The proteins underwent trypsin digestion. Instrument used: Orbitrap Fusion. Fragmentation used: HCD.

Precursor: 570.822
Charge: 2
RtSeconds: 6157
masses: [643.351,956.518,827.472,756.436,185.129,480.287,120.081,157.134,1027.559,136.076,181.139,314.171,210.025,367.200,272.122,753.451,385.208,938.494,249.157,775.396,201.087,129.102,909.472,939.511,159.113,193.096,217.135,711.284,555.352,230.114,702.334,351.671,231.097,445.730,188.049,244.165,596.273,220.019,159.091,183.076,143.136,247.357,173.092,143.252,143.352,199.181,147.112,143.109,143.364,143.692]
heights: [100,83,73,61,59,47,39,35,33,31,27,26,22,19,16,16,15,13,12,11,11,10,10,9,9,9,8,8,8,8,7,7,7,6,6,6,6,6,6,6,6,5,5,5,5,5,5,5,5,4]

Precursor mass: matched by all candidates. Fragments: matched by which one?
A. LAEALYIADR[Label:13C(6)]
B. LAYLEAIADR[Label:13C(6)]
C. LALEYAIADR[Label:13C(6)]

A

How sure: 99%
Matched peaks: y5 = 643.35 | y8 = 956.52 | y7 = 827.47 | y6 = 756.44 | b2 = 185.13 | y4 = 480.29 | a2 = 157.13 | y9 = 1027.56 | imm. Y = 136.08 | y1 = 181.14 | b3 = 314.17 | y3 = 367.20 | int(AEA) = 272.12 | b4 = 385.21 | int(AE) = 201.09 | int(AE-18) = 183.08 | int(AE-28) = 173.09